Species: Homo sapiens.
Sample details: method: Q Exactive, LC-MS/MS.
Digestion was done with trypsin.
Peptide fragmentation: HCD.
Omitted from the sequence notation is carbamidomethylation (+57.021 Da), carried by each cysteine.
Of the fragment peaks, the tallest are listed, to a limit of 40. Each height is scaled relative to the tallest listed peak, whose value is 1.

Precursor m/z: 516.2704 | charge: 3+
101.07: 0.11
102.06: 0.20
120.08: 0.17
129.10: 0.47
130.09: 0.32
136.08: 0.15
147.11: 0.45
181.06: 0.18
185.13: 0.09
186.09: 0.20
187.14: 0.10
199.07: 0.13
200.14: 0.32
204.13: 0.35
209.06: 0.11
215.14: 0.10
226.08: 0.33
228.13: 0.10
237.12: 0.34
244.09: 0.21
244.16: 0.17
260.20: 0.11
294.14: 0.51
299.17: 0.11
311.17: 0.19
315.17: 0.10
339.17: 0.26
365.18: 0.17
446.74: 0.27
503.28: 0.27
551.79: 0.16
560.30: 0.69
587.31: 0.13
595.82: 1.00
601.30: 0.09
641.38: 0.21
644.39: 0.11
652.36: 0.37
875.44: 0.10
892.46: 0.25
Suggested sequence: ENLANIFREQQGK
Confidence in the match: 99%
Mods: none
Molecular formula: C66H107N21O22
Explained intensity: 72%
Taxon: Homo sapiens
Precursor neutral mass: 1545.789 Da
Annotated peaks:
mz,ion
101.07,Q immonium
102.06,a1
120.08,F immonium
129.10,y1-H2O
130.09,y1-NH3
147.11,y1
185.13,internal-LA
186.09,internal-AN
200.14,internal-NL-CO
204.13,y2
226.08,b2-H2O
228.13,internal-NL
244.09,b2
299.17,internal-NLA
315.17,y3-NH3
339.17,b3-H2O
446.74,y7²⁺
503.28,y8²⁺
551.79,y9-NH3²⁺
560.30,y9²⁺
587.31,y10-NH3²⁺
595.82,y10²⁺
652.36,y11²⁺
875.44,y7-NH3
892.46,y7